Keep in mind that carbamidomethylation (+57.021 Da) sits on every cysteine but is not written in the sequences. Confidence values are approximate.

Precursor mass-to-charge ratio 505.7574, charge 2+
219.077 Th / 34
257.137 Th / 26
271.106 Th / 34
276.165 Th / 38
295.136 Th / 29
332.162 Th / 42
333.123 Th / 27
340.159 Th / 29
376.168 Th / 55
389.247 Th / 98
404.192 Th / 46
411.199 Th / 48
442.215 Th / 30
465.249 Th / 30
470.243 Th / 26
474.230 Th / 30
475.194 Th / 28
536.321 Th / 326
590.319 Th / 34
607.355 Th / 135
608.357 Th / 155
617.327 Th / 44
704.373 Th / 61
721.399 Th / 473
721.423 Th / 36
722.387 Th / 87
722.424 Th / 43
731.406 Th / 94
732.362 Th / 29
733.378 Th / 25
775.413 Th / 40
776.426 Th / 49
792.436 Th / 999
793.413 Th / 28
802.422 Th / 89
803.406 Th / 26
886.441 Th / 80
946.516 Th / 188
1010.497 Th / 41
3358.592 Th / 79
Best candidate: AM[Oxidation]ANAFITR
Probability correct: 0.99
Mods: oxidation on M2
Monoisotopic mass: 1009.5015 Da
Precursor error: -1.2 ppm
Intensity explained: 64%
Bonds covered: 7 of 8
Taxon: Schizosaccharomyces pombe
Neutral mass: 1009.500 Da
Order taken from the database: T8-R9
Ions assigned: 276.165: y2 | 389.247: y3 | 536.321: y4 | 607.355: y5 | 721.399: y6 | 792.436: y7 | 470.243: y8++ | 219.077: b2 | 475.194: b5 | 590.319: y5-NH3 | 704.373: y6-NH3 | 775.413: y7-NH3 | 340.159: b4-CH4SO | 411.199: b5-CH4SO | 333.123: M[Oxidation]AN internal | 404.192: ANAF internal

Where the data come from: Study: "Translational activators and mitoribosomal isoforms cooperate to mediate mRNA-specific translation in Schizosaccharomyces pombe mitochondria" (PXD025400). Sample species: Schizosaccharomyces pombe 927. Sample details: material: mitochondria; extract: anti-cMyc immunoprecipitate. The peptides result from digestion with trypsin. Mass spectrometer: timsTOF Pro.